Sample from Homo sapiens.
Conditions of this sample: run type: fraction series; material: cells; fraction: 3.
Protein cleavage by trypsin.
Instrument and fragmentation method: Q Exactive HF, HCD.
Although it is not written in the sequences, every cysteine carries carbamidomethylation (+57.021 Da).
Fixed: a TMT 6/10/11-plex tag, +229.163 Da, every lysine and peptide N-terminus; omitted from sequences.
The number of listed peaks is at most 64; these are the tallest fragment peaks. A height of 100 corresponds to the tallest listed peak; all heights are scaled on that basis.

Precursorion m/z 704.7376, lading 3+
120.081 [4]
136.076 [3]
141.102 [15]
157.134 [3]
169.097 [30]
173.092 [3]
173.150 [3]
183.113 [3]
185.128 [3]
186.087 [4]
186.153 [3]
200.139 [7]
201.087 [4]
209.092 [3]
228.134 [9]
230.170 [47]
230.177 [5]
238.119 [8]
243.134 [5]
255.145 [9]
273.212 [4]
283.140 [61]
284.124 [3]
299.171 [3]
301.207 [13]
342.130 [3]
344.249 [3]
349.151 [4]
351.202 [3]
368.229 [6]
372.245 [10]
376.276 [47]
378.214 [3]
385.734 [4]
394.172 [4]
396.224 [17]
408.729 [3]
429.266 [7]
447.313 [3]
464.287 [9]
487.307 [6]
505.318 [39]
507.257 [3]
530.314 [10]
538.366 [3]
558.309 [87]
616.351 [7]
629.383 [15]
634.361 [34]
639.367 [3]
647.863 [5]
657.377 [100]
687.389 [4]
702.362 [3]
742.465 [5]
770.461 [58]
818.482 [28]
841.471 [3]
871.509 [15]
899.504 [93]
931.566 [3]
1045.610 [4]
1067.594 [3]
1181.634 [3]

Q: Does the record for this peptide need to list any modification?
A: No, nothing to report.

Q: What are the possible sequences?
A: {"AAGEVLEPANLLAEEK": "99%"}

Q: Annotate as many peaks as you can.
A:
  141.102 int(PA-CO)
  157.134 int(LA-CO)
  169.097 int(PA)
  173.092 int(AE-CO)
  185.128 int(LA)
  186.087 int(AN)
  200.139 int(NL-CO)
  201.087 int(AE)
  228.134 int(NL)
  230.170 tag ion
  243.134 int(LE)
  273.212 a1+
  283.140 int(PAN)
  299.171 int(ANL)
  301.207 b1+
  344.249 a2+
  372.245 b2+
  376.276 y1+
  396.224 int(PANL)
  429.266 b3+
  487.307 y2-H2O+
  505.318 y2+
  530.314 a4+
  558.309 b4+
  616.351 y3-H2O+
  629.383 a5+
  634.361 y3+
  639.367 b5-H2O+
  657.377 b5+
  687.389 y4-H2O+
  742.465 a6+
  770.461 b6+
  818.482 y5+
  871.509 a7+
  899.504 b7+
  931.566 y6+
  1045.610 y7+
  1067.594 b9+
  1181.634 b10+

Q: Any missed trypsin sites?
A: None were missed.